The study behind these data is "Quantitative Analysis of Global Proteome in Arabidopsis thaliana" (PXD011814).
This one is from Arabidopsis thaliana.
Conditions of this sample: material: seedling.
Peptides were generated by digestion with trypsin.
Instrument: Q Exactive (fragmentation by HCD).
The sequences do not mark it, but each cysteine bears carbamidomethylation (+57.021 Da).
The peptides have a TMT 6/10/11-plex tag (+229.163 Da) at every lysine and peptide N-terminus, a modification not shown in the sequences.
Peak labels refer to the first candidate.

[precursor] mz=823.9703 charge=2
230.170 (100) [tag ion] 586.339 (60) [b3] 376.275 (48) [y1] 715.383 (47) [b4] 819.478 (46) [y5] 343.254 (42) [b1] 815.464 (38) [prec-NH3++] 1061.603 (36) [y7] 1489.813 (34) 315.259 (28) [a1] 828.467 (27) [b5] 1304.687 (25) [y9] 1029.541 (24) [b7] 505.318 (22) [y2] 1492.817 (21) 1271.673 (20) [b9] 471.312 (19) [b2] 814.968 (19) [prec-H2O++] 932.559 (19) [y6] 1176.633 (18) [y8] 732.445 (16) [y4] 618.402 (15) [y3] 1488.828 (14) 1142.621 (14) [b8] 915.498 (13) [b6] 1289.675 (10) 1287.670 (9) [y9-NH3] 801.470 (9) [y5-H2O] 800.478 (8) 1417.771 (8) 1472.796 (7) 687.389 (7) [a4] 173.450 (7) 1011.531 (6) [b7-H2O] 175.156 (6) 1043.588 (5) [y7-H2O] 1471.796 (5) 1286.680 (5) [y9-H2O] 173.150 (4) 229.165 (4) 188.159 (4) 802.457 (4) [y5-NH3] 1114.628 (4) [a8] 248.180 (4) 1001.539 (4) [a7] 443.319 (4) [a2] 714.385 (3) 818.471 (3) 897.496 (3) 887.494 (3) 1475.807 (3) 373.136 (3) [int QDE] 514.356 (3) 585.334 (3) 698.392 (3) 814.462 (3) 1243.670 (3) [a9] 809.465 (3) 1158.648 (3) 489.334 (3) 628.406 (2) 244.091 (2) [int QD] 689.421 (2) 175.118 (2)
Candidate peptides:
#1 IQDEISNLEK [99%]
Modified residues: only the fixed ones
Elemental formula: C66[13C]8H125N15[15N]2O24
Theoretical neutral mass: 1645.9292 Da
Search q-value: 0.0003
Species: Arabidopsis thaliana
Observed mass: 1645.926 Da